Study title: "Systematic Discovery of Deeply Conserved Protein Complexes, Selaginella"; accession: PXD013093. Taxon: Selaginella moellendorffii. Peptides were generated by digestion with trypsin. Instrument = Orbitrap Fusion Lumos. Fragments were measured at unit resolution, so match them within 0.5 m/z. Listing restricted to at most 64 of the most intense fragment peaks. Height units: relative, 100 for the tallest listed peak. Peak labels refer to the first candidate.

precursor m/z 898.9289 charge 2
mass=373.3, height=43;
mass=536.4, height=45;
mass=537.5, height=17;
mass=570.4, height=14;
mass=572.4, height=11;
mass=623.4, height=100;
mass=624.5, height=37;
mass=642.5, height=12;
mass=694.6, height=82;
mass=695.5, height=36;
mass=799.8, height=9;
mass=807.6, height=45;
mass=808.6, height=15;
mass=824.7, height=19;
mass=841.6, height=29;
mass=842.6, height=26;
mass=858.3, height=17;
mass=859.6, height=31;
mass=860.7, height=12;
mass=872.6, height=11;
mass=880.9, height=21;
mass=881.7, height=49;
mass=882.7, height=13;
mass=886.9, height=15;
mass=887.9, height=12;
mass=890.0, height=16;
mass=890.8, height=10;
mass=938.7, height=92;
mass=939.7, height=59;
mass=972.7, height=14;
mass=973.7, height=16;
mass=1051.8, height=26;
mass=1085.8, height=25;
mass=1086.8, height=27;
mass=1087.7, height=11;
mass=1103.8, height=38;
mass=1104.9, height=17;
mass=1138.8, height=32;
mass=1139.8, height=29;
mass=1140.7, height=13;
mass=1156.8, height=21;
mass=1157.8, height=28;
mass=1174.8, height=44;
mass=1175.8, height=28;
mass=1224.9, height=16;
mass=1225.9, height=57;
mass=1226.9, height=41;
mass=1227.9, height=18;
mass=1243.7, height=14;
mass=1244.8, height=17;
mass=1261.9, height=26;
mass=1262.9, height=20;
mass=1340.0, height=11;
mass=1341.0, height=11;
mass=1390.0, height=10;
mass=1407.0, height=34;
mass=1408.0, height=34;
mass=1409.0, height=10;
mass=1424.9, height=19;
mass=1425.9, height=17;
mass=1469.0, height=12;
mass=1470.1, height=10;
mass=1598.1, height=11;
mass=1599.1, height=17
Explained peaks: 373.3 (y3); 536.4 (y4); 623.4 (y5); 694.6 (y6); 807.6 (y7); 938.7 (y8); 1051.8 (y9); 1138.8 (y10); 1225.9 (y11); 1469.0 (y13); 1598.1 (y14); 799.8 (y14 2+); 572.4 (b5); 859.6 (b8); 1103.8 (b10); 1174.8 (b11); 1261.9 (b12); 1424.9 (b13); 642.5 (b6-NH3); 841.6 (b8-H2O); 973.7 (b9-NH3); 1085.8 (b10-H2O); 1086.8 (b10-NH3); 1156.8 (b11-H2O); 1157.8 (b11-NH3); 1243.7 (b12-H2O); 1244.8 (b12-NH3); 890.0 (precursor-H2O 2+); 537.5 (y4 13C); 624.5 (y5 13C); 695.5 (y6 13C); 808.6 (y7 13C); 860.7 (b8 13C); 939.7 (y8 13C); 1087.7 (b10-NH3 13C); 1104.9 (b10 13C); 1139.8 (y10 13C); 1175.8 (b11 13C); 1226.9 (y11 13C); 1262.9 (b12 13C); 1425.9 (b13 13C); 1470.1 (y13 13C)
Possible identities:
- AQEENSSIMLASYPTR: confident, 99%
PTMs: none; Calculated monoisotopic mass: 1795.8411 Da; Mass error: +1.2 ppm; Share of listed intensity explained: 76%; Cleavages seen: 11 of 15; Observed mass: 1795.843 Da